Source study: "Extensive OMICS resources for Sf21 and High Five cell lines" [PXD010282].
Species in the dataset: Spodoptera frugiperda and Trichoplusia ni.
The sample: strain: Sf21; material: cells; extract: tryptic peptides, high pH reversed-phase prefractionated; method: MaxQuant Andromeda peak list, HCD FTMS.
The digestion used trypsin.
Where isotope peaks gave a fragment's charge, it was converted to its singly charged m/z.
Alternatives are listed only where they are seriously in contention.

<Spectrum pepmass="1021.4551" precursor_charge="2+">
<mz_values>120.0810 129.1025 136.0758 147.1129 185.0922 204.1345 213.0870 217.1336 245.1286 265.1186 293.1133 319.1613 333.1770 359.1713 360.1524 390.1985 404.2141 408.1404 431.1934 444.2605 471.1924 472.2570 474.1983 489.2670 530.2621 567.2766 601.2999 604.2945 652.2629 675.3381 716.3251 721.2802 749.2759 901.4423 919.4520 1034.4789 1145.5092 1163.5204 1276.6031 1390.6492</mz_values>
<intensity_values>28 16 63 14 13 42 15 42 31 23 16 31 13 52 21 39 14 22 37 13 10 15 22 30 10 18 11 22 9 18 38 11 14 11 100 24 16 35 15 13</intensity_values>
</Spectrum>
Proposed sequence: YEDPFNIEDPFADVADGK 0.99
PTMs: none; Matched intensity: 90%; Bonds covered: 13 of 17; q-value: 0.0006; Order taken from the database: Y1-E2, P4-F5, P10-A12
Peak labels:
147.1129 y1
204.1345 y2
319.1613 y3
390.1985 y4
489.2670 y5
604.2945 y6
919.4520 y9
1034.4789 y10
1163.5204 y11
1276.6031 y12
1390.6492 y13
293.1133 b2
408.1404 b3
652.2629 b5
129.1025 y1-H2O
901.4423 y9-H2O
1145.5092 y11-H2O
749.2759 b6-NH3
265.1186 a2
185.0922 internal DP-CO
213.0870 internal DP
217.1336 internal PF-CO
245.1286 internal PF
359.1713 internal PFN
360.1524 internal DPF
431.1934 internal DPFA
472.2570 internal PFNI
474.1983 internal DPFN
530.2621 internal PFADV
601.2999 internal PFNIE
716.3251 internal PFNIED
120.0810 F immonium
136.0758 Y immonium